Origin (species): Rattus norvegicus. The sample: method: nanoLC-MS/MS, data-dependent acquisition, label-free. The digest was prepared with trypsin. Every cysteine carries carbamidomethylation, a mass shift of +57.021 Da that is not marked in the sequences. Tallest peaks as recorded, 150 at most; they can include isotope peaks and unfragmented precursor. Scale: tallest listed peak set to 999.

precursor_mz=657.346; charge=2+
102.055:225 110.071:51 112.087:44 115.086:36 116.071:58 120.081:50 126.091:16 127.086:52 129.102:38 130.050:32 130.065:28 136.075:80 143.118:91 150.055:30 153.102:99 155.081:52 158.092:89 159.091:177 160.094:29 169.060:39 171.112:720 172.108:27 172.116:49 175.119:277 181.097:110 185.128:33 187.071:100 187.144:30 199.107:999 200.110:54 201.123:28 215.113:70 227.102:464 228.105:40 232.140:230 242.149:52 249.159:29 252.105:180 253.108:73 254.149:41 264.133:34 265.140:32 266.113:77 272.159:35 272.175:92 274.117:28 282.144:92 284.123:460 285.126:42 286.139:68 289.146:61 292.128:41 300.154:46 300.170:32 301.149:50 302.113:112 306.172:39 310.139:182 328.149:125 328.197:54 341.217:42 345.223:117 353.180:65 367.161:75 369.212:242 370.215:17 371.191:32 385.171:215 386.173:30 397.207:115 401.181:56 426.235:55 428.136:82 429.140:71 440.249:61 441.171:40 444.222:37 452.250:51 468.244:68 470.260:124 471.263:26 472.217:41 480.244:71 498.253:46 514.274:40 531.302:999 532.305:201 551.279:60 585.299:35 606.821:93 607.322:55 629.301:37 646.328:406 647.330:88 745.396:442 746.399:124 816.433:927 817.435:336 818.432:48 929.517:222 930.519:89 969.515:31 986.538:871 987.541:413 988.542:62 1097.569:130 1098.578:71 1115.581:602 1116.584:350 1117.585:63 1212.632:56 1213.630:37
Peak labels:
| m/z | ion |
|---|---|
| 199.107 | b2 |
| 531.302 | y4 |
| 816.433 | y7 |
| 986.538 | y9 |
| 171.112 | a2 |
| 1115.581 | y10 |
| 227.102 | int PE |
| 284.123 | int PEG |
| 745.396 | y6 |
| 987.541 | y9 isotope |
| 646.328 | y5 |
| 1116.584 | y10 isotope |
| 817.435 | y7 isotope |
| 175.119 | y1 |
| 232.140 | y2 |
| 102.055 | imm E |
| 929.517 | y8 |
| 385.171 | b4 |
| 532.305 | y4 isotope |
| 310.139 | b3-H2O |
| 159.091 | imm W |
| 1097.569 | y10-H2O |
| 328.149 | b3 |
| 470.260 | a5 |
| 746.399 | y6 isotope |
| 345.223 | y3 |
| 397.207 | int PEGL |
| 302.113 | int DW |
| 181.097 | b2-H2O |
| 187.071 | int EG |
| 606.821 | y11++ |
| 272.175 | int WI-CO |
| 158.092 | y1-NH3 |
| 930.519 | y8 isotope |
| 647.330 | y5 isotope |
| 266.113 | int PEG-H2O |
| 367.161 | b4-H2O |
| 480.244 | b5-H2O |
| 1098.578 | y10-H2O isotope |
| 215.113 | y2-NH3 |
| 468.244 | int PEGLA |
| 286.139 | int AVD |
| 1117.585 | y10 2nd isotope |
| 988.542 | y9 2nd isotope |
| 551.279 | b6-H2O |
| 401.181 | int VDW |
| 1212.632 | y11 |
| 607.322 | y11++ isotope |
| 200.110 | b2 isotope |
| 328.197 | y3-NH3 |
| 242.149 | int GLA |
| 172.116 | a2 isotope |
| 818.432 | y7 2nd isotope |
| 300.154 | a3 |
| 498.253 | b5 |
| 112.087 | imm R-NH3 |
| 341.217 | int GLAV |
| 285.126 | int PEG isotope |
| 472.217 | int AVDW |
| 228.105 | int PE isotope |
| 514.274 | y4-NH3 |
| 169.060 | int EG-H2O |
| 629.301 | y5-NH3 |
| 1213.630 | y11 isotope |
| 185.128 | int LA |
| 300.170 | int WI |
| 371.191 | int EGLA |
| 969.515 | y9-NH3 |
| 386.173 | b4 isotope |
| 160.094 | imm W isotope |
| 274.117 | int DW-CO |
| 471.263 | a5 isotope |
Proposed sequence: TPEGLAVDWIGR
Certainty: almost certain
Modified residues: none; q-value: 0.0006; Cleavage: one end was not made by the enzyme; Residues the ladder does not order: none